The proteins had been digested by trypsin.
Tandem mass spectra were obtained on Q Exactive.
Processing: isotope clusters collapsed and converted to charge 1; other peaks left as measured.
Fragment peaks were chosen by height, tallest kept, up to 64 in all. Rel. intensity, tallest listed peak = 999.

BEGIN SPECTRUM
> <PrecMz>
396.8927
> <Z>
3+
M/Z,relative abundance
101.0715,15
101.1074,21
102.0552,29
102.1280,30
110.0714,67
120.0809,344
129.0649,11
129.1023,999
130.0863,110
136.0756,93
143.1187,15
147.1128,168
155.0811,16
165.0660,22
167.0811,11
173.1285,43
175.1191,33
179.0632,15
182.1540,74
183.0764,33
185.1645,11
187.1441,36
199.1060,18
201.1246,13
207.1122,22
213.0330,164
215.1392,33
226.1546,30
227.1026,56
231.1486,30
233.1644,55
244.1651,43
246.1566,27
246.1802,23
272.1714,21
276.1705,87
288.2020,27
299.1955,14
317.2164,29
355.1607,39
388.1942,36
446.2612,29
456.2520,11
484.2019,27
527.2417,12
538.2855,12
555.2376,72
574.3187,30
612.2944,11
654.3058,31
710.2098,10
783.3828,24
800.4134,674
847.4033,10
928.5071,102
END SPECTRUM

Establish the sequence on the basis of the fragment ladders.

The neutral mass is 1187.656 Da for the 3+ precursor at m/z 396.8927.

y fragments, read from the C-terminus, starting with one water and one proton (19.018):
y1 147.1128: +128.0950 = K
y2 246.1802: +99.0674 = V
y3 317.2164: +71.0362 = A
y4 446.2612: +129.0448 = E
y5 574.3187: +128.0575 = Q
y7 800.4134: +226.0947 = a gap that could be E + P
y8 928.5071: +128.0937 = K
From the final y ion to the full peptide (MH+): 260.16 = a gap that could be F + L/I

Sequence with mass gaps: [260.16 Da]K[226.0947 Da]QEAVK.

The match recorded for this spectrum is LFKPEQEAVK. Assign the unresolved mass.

260.16 = LF (calculated 260.152)
226.0947 = PE (calculated 226.095)
The whole peptide comes to 1187.655 Da, against 1187.656 measured.

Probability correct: 99%
Labelled peaks: {"immonium Q": 101.0715, "immonium K": 101.1074, "immonium E": 102.0552, "immonium F": 120.0809, "y1-H2O": 129.1023, "y1-NH3": 130.0863, "y1": 147.1128, "int PE-CO": 199.1060, "int KP": 226.1546, "int PE": 227.1026, "a2": 233.1644, "y2": 246.1802, "int FK": 276.1705, "y3": 317.2164, "int PEQ": 355.1607, "y4": 446.2612, "int PEQE": 484.2019, "y9++": 538.2855, "int PEQEA": 555.2376, "y5": 574.3187, "int PEQEAV": 654.3058, "y7-NH3": 783.3828, "y7": 800.4134, "y8": 928.5071}